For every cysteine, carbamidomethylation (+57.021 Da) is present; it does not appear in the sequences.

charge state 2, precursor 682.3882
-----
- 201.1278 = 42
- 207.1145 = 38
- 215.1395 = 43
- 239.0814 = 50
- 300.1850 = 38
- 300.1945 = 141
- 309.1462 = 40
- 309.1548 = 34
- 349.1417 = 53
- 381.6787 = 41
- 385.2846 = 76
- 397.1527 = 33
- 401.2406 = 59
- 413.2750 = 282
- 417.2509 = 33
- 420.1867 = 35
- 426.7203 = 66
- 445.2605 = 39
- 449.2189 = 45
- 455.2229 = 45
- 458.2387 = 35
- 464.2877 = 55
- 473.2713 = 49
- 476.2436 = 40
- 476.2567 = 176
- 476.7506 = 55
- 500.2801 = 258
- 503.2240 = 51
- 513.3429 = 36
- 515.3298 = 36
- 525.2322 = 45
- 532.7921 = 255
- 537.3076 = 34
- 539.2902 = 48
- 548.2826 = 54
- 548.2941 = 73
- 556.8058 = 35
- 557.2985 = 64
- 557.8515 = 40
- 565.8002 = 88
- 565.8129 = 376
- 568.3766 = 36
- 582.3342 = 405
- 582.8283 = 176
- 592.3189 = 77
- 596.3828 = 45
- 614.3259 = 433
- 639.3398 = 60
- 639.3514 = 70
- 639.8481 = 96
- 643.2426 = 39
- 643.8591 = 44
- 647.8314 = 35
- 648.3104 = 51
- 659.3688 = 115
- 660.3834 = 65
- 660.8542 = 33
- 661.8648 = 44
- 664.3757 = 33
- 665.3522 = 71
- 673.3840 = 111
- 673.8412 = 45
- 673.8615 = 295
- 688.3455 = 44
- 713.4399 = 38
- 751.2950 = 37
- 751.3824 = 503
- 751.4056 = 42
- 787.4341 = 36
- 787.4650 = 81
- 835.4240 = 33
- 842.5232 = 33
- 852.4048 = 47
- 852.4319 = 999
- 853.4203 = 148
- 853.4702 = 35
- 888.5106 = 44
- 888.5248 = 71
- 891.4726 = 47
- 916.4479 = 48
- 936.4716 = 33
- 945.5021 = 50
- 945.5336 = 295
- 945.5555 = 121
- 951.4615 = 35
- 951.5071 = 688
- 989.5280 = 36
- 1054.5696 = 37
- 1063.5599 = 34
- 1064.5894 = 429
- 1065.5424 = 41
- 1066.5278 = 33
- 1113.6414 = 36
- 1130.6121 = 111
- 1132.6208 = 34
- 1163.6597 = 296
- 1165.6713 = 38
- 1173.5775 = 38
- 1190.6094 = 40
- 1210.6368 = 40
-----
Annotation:
500.2801 → y4
614.3259 → y5 +N
751.3824 → y6 +H
852.4319 → y7 +T
426.7203 → y7++
951.5071 → y8 +V
476.2567 → y8++
1064.5894 → y9 +I
532.7921 → y9++
1163.6597 → y10 +V
582.3342 → y10++
300.1945 → b3 +SIV
413.2750 → b4 +I
385.2846 → a4
673.3840 → precursor-H2O++
673.8615 → precursor-NH3++
Likeliest peptide: SIVIVTHNPEVR
P(correct): 0.99
Modified residues: none; Molecular formula: C60H102N18O18; Calculated mass: 1362.7619 Da; Mass error: -0.1 ppm; Share of listed intensity explained: 53%; Order not fixed by the main ion series: S1-I2, P9-R12

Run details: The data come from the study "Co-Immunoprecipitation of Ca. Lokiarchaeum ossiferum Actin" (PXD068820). The sample originates from Candidatus Lokiarchaeum ossiferum. Conditions of this sample: material: formaldehyde-crosslinked cell lysate; treatment: IgG beads (control); extract: immunoprecipitation, on-bead digest. Peptides were generated by digestion with trypsin. The spectra were recorded on timsTOF HT.